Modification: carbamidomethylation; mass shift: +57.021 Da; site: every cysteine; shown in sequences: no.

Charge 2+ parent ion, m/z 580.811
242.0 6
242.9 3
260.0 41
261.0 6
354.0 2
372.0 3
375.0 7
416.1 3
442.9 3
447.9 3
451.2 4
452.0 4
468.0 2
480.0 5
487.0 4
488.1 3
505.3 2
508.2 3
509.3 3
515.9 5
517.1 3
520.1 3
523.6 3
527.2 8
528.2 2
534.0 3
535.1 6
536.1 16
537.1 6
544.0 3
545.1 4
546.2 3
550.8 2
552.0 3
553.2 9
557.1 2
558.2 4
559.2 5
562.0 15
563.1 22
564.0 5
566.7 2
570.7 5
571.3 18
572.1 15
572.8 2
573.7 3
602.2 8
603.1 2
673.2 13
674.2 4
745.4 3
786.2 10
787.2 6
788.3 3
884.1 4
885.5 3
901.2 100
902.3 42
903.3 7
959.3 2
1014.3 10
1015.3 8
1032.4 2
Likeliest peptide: RMQGEAIDIK - 99%
Formula: C48H85N15O16S
Bonds covered: 6 of 9
Measured neutral mass: 1159.607 Da
Marked peaks: y2-18 (242.0); y2 or a2 (260.0); y3 (375.0); b3 (416.1); y4 (488.1); y5 (559.2); b5 (602.2); b5 isotope (603.1); b6 (673.2); b6 isotope (674.2); b7 (786.2); b7 isotope (787.2); b8-17 (884.1); b8 (901.2); b8 isotope (902.3); b9 (1014.3); b9 isotope (1015.3)

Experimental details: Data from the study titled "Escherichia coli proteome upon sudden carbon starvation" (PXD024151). The sample under study is from Escherichia coli. Recorded for this sample: material: cells. Enzyme: trypsin. Acquired on LTQ Orbitrap Elite with CID. MS2 resolution: low (0.5 m/z tolerance).